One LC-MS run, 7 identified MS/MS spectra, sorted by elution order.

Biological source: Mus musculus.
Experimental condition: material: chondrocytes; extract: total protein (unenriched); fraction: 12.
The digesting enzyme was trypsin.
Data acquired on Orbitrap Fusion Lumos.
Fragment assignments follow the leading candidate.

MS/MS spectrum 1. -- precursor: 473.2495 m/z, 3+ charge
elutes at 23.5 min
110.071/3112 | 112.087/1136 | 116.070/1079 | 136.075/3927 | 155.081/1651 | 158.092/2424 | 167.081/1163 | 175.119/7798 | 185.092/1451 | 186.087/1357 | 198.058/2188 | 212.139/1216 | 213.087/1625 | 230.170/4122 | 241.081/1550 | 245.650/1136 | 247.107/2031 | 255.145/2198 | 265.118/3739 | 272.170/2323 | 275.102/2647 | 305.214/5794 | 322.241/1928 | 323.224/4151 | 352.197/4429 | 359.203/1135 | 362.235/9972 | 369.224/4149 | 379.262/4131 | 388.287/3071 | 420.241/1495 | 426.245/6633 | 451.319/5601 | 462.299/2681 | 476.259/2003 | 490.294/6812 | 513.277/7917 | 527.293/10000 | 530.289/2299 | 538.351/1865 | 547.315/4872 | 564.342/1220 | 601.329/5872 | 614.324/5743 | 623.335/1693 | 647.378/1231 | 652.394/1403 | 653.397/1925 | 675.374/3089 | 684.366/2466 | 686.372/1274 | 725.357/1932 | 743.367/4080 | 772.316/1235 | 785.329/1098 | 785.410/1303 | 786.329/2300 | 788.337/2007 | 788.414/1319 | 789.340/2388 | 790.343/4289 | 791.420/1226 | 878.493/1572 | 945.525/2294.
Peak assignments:
175.119 y1
272.170 y2
369.224 y3
426.245 y4
513.277 y5
614.324 y6
743.367 y7
362.235 b1
490.294 b2
547.315 b3
675.374 b4
158.092 y1-NH3
255.145 y2-NH3
352.197 y3-NH3
725.357 y7-H2O
530.289 b3-NH3
462.299 a2
647.378 a4
155.081 int GP
186.087 int QG
112.087 immonium R-NH3
305.214 cleaved tag
Candidate: [+304.2071]-GQGQETSGPPR (confidence 99%)
Monoisotopic mass: 1416.7282 Da
Error: -1.1 ppm
Bond coverage: 10 of 10
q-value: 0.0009
Protein match: Beta-1,4-galactosyltransferase 7 (B4galt7, Q8R087)
Observed mass: 1416.727 Da
Order not fixed by the main ion series: none

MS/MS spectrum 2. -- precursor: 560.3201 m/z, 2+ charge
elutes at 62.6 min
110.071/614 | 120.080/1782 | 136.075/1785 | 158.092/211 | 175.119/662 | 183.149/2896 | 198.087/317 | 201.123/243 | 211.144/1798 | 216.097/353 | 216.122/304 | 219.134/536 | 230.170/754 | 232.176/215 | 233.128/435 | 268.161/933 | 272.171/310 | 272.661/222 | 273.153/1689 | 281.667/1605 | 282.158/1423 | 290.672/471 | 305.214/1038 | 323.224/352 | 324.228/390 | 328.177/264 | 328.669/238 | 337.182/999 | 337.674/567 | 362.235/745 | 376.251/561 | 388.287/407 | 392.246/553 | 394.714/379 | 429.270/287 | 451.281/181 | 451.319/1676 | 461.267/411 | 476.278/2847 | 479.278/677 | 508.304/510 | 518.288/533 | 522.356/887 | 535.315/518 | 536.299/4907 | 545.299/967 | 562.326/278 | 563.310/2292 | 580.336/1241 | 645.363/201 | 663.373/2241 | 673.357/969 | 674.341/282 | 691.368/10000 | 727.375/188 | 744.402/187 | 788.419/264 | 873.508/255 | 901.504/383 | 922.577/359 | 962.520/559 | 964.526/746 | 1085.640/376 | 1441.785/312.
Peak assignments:
219.134 y2
429.270 y4
362.235 b1
476.278 b2
563.310 b3
691.368 b4
788.419 b5
901.504 b6
201.123 y2-H2O
545.299 b3-H2O
673.357 b4-H2O
674.341 b4-NH3
535.315 a3
663.373 a4
873.508 a6
324.228 int PLL
305.214 cleaved tag
Candidate: [+304.2071]-GNSQPLLS (confidence 99%)
Monoisotopic mass: 1118.6256 Da
Error: +0.0 ppm
Bond coverage: 6 of 7
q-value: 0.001
Protein match: 28S rRNA (cytosine-C(5))-methyltransferase (Nop2, Q922K7)
Observed mass: 1118.626 Da
Order not fixed by the main ion series: L7-S8

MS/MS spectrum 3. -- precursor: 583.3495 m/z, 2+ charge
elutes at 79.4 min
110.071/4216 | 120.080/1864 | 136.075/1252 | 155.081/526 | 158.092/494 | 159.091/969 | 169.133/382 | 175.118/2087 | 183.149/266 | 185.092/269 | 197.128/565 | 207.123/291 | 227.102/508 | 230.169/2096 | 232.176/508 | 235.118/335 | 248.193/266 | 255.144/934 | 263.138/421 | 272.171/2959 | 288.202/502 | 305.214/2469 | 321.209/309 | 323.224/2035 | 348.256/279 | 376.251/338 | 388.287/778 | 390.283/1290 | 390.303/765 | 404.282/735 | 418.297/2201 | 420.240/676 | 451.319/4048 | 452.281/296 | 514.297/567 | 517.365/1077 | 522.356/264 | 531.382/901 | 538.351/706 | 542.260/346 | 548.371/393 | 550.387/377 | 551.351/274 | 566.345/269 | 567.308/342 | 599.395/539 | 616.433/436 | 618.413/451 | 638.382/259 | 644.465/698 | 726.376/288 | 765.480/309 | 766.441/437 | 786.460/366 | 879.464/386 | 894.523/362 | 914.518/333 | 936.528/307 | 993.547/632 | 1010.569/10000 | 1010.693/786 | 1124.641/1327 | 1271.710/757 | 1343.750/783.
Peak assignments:
175.118 y1
272.171 y2
418.297 b1
517.365 b2
618.413 b3
765.480 b4
894.523 b5
158.092 y1-NH3
255.144 y2-NH3
390.303 a1
120.080 immonium F
305.214 cleaved tag
Candidate: [+304.2071]-LVTFEPR (confidence 98%)
Monoisotopic mass: 1164.6827 Da
Error: +1.5 ppm
Bond coverage: 6 of 6
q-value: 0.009
Protein match: DNA-binding protein SMUBP-2 (Ighmbp2, P40694)
Observed mass: 1164.684 Da
Order not fixed by the main ion series: none

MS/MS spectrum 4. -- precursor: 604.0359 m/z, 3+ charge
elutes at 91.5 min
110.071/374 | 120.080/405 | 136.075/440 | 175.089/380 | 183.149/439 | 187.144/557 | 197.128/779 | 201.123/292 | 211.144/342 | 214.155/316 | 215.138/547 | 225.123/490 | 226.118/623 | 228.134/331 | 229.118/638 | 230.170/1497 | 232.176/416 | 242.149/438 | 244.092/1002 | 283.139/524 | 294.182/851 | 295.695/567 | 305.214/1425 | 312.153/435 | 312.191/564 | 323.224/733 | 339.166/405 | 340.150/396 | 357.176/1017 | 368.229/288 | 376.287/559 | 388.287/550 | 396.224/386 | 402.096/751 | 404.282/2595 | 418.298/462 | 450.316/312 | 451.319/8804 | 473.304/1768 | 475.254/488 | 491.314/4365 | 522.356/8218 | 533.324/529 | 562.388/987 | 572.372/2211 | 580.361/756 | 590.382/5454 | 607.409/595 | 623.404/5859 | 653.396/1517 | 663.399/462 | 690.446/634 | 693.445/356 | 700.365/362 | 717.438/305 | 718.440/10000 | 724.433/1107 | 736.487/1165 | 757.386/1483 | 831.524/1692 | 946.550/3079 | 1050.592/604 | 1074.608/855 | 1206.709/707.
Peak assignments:
451.319 y1
522.356 y2
623.404 y3
736.487 y4
404.282 b1
491.314 b2
590.382 b3
718.440 b4
831.524 b5
946.550 b6
1074.608 b7
473.304 b2-H2O
572.372 b3-H2O
376.287 a1
562.388 a3
690.446 a4
187.144 int LT-CO
197.128 int LT-H2O
201.123 int LD-CO
214.155 int QL-CO
215.138 int LT
228.134 int VQ
229.118 int LD
242.149 int QL
244.092 int DQ
357.176 int QLD
305.214 cleaved tag
Candidate: [+304.2071]-VSVQLDQLTAK[+304.2071] (confidence 99%)
Monoisotopic mass: 1809.0857 Da
Error: +0.1 ppm
Bond coverage: 10 of 10
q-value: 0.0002
Protein match: Early endosome antigen 1 (Eea1, Q8BL66)
Observed mass: 1809.086 Da
Order not fixed by the main ion series: none

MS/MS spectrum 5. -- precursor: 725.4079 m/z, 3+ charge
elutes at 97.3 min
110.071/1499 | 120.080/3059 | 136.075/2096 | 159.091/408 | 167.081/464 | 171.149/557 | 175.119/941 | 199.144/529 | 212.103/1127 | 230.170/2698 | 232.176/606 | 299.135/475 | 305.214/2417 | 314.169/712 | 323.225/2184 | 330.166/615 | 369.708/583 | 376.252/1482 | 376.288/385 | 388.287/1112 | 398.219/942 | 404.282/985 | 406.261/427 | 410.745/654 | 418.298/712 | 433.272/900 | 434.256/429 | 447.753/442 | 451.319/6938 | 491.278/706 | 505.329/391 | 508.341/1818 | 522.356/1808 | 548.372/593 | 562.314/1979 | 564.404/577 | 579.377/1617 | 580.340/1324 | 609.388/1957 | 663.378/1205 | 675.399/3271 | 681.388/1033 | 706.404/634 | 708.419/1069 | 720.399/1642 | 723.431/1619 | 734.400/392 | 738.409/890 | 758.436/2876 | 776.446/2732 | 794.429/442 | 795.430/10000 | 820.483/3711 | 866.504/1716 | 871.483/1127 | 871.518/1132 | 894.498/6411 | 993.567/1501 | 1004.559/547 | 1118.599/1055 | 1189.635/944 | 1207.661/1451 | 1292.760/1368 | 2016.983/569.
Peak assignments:
451.319 y1
522.356 y2
609.388 y3
723.431 y4
820.483 y5
410.745 y5++
871.483 y14++
376.252 b1
433.272 b2
580.340 b3
681.388 b4
738.409 b5
795.430 b6
894.498 b7
993.567 b8
1207.661 b10
505.329 y2-NH3
706.404 y4-NH3
663.378 b4-H2O
720.399 b5-H2O
866.504 a7
171.149 int VV-CO
199.144 int VV
212.103 int PN
299.135 int PNS
314.169 int VVD
120.080 immonium F
305.214 cleaved tag
Candidate: [+304.2071]-AGFTGGVVVDFPNSAK[+304.2071] (confidence 99%)
Monoisotopic mass: 2173.2028 Da
Error: -0.4 ppm
Bond coverage: 14 of 15
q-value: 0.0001
Protein match: 18S rRNA (guanine-N(7))-methyltransferase (Bud23, Q9CY21)
Observed mass: 2173.202 Da
Order not fixed by the main ion series: V9-D10

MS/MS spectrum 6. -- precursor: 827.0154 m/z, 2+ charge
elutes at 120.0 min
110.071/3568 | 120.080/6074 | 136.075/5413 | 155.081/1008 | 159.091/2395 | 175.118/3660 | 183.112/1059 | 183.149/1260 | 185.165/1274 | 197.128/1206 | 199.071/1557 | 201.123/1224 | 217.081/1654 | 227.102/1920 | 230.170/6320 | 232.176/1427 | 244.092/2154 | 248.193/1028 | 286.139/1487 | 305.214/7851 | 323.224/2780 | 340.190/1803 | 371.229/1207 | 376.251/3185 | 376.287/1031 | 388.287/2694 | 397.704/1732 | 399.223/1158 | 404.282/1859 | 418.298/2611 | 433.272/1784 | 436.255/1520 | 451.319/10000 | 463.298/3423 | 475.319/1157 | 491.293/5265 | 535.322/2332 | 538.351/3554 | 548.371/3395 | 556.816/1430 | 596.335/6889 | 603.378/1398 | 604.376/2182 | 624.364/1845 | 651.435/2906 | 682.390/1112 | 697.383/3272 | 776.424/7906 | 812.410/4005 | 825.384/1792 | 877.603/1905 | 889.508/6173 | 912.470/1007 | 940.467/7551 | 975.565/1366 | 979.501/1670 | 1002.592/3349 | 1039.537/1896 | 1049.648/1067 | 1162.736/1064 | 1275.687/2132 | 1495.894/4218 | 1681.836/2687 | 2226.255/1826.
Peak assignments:
451.319 y1
538.351 y2
651.435 y3
877.603 y5
1049.648 y7
1162.736 y8
491.293 b1
604.376 b2
776.424 b4
889.508 b5
1002.592 b6
463.298 a1
286.139 int LGD
399.223 int LGDL
159.091 immonium W
305.214 cleaved tag
Candidate: [+304.2071]-WLGDLILSK[+304.2071] (confidence 99%)
Monoisotopic mass: 1652.0158 Da
Error: +0.3 ppm
Bond coverage: 7 of 8
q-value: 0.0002
Protein match: Polycomb protein EED (Eed, Q921E6)
Observed mass: 1652.016 Da
Order not fixed by the main ion series: G3-D4

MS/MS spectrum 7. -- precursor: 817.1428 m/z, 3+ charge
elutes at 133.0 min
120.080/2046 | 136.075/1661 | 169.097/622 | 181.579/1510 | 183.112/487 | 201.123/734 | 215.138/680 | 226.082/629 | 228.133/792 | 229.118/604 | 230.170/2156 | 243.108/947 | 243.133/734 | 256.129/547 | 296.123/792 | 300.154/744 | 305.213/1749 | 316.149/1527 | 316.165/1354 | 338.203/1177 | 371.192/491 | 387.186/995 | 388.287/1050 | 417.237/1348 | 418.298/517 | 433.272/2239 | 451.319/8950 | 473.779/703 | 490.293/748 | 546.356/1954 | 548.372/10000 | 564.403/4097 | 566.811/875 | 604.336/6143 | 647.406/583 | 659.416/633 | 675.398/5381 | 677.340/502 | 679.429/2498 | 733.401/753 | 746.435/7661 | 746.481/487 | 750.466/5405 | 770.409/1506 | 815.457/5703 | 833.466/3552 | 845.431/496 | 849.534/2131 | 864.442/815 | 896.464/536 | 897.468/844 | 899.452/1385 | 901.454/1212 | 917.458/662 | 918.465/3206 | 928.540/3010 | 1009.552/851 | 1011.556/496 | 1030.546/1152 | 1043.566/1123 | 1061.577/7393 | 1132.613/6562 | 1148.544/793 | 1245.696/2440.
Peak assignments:
451.319 y1
564.403 y2
679.429 y3
750.466 y4
849.534 y5
433.272 b1
546.356 b2
675.398 b3
746.435 b4
833.466 b5
1061.577 b7
1132.613 b8
1245.696 b9
815.457 b5-H2O
928.540 b6-H2O
1043.566 b7-H2O
647.406 a3
183.112 int SL-H2O
201.123 int SL
215.138 int LE-CO
228.133 int LN
229.118 int LD
243.108 int NQ
243.133 int LE
300.154 int LDA
316.149 int SLD
387.186 int ASLD
305.213 cleaved tag
Candidate: [+304.2071]-QLEASLDALLNQVADLK[+304.2071] (confidence 99%)
Monoisotopic mass: 2448.4085 Da
Error: -0.8 ppm
Bond coverage: 13 of 16
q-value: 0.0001
Protein match: Mediator of RNA polymerase II transcription subunit 8 (Med8, Q9D7W5)
Observed mass: 2448.407 Da
Order not fixed by the main ion series: L6-D7, L10-Q12